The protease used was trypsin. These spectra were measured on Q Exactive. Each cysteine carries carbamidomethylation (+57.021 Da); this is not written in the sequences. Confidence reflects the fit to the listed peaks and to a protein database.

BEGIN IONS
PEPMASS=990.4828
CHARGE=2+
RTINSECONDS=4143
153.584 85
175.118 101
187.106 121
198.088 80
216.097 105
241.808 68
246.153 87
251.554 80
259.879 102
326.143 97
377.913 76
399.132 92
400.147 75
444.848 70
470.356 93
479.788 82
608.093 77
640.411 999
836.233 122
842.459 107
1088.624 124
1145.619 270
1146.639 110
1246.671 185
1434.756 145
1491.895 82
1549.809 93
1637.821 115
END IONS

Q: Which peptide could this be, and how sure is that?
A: AGSQSDSTTGVFSDPILAAR
How sure: confident, 99%

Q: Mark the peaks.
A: 175.118 y1 +R, 246.153 y2 +A, 640.411 y6, 842.459 y8 +SD, 1088.624 y10 +VF, 1145.619 y11 +G, 1246.671 y12 +T, 1434.756 y14 +ST, 1549.809 y15 +D, 216.097 b3 +AGS, 198.088 b3-H2O, 326.143 b4-H2O

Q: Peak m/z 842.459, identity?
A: m/z: 842.459 | Ion: y8 | Description: the last 8 residues (SDPILAAR), charge 1+